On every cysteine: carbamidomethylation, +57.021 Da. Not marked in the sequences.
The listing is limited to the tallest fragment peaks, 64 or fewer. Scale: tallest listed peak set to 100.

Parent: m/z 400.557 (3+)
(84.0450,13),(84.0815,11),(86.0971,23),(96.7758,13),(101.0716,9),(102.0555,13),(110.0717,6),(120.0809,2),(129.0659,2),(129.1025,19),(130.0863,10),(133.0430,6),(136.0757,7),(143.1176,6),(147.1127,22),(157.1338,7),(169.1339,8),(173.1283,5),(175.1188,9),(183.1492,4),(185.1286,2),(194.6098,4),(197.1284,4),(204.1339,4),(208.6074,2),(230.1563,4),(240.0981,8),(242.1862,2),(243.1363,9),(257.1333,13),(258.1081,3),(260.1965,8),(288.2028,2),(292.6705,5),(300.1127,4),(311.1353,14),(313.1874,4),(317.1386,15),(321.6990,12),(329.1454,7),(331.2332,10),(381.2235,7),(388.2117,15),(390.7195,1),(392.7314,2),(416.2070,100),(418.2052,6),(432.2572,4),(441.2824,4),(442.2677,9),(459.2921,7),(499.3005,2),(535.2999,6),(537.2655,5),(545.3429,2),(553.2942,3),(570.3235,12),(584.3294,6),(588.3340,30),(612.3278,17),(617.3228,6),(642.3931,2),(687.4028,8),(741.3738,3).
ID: CRVPVEQALK, 99%
Mods: only the fixed ones
Chemical formula: C51H90N16O15S
Calculated monoisotopic mass: 1198.6492 Da
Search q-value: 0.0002
Neutral mass: 1198.649 Da
Peak identities:
- y1, 147.1127
- y2, 260.1965
- y3, 331.2332
- y4, 459.2921
- y5, 588.3340
- y6, 687.4028
- y7^2, 392.7314
- y8^2, 442.2677
- b2, 317.1386
- b3, 416.2070
- b3^2, 208.6074
- b4^2, 257.1333
- b5, 612.3278
- b6, 741.3738
- y1-18, 129.1025
- y1-17, 130.0863
- y2-18, 242.1862
- y4-18, 441.2824
- y5-18, 570.3235
- b2-17, 300.1127
- a1, 133.0430
- a3, 388.2117
- a5, 584.3294
- internal AL-28, 157.1338
- internal VP-28, 169.1339
- internal AL, 185.1286
- internal VP, 197.1284
- internal EQ-18, 240.0981
- internal EQ, 258.1081
- internal EQA-18, 311.1353
- internal QAL, 313.1874
- internal EQA, 329.1454
- immonium E-18, 84.0450
- immonium K-17, 84.0815
- immonium L/I, 86.0971
- immonium Q, 101.0716
- immonium E, 102.0555

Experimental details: The peptides come from proteins digested with trypsin. Instrument used: Q Exactive. Fragmentation used: HCD.